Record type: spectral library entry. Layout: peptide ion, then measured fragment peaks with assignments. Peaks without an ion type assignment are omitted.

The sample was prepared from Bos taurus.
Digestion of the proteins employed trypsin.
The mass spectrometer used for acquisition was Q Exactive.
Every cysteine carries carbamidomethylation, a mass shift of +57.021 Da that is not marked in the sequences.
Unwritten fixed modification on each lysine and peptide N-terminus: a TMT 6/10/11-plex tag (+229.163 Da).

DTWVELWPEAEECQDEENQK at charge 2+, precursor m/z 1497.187
159.091 (54) <imm(W)>, 199.108 (33) <int. PE-28>, 227.103 (44) <int. PE>, 230.170 (592) <tag ion>,
298.139 (37) <int. PEA>, 345.197 (250) <b1>, 376.275 (220) <y1>, 418.250 (105) <a2>,
427.181 (32) <int. PEAE>, 446.244 (310) <b2>, 487.309 (24) <y2-17>, 504.334 (128) <y2>,
556.227 (26) <int. PEAEE>, 601.351 (33) <y3-17>, 604.329 (186) <a3>, 614.313 (52) <b3-18>,
618.377 (184) <y3>, 632.324 (441) <b3>, 703.396 (105) <a4>, 730.396 (46) <y4-17>,
731.392 (421) <b4>, 747.419 (103) <y4>, 832.438 (114) <a5>, 858.445 (32) <y5-18>,
859.434 (88) <y5-17>, 860.434 (1000) <b5>, 876.461 (193) <y5>, 917.895 (26) <y13(2+)>,
945.528 (96) <a6>, 973.518 (814) <b6>, 991.485 (80) <y6>, 1119.549 (34) <y7>,
1131.601 (160) <a7>, 1159.596 (326) <b7>, 1279.575 (76) <y8>, 1408.617 (56) <y9>,
1488.690 (93) <p-17(2+)>, 1537.651 (56) <y10>, 1608.707 (51) <y11>, 1816.774 (25) <y13-18>,
1817.778 (37) <y13-17>, 1834.800 (224) <y13>
Match probability: 90%